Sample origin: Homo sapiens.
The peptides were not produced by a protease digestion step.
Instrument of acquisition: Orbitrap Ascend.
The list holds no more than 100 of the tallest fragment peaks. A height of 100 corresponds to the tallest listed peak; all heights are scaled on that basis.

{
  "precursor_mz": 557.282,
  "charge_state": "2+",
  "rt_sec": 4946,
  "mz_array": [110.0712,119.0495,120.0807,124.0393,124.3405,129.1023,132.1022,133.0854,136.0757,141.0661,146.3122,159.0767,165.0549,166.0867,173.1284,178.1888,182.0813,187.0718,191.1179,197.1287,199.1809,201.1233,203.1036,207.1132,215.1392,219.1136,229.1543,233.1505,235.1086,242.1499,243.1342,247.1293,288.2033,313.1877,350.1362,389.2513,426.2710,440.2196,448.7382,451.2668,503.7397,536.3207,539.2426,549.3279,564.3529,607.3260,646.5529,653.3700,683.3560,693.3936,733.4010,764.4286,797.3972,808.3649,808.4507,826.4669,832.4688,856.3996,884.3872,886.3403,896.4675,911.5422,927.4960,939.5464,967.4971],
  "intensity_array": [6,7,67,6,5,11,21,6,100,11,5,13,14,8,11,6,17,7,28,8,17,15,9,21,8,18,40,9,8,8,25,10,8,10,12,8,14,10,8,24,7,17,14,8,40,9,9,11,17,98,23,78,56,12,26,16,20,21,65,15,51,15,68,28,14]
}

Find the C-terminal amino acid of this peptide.
Leucine or isoleucine (L/I)

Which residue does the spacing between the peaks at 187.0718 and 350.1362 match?
The gap comes to 163.0644. The residue that fits is tyrosine (Y), residue mass 163.0633.

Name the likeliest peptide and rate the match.
GEYAELYRL
Confidence: 0.99

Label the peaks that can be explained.
y1 132.1022, immonium Y 136.0757, a2 159.0767, b2 187.0718, y2 288.2033, b3 350.1362, y3 451.2668, y4 564.3529, y5 693.3936, y6 764.4286, y7 927.4960

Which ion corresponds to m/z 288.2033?
m/z 288.2033 is identified as y2, representing the last 2 residues (RL), charge 1+.

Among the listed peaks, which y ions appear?
y1, y2, y3, y4, y5, y6 and y7.

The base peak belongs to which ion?
Identity of m/z 136.0757: immonium Y - the immonium ion of tyrosine.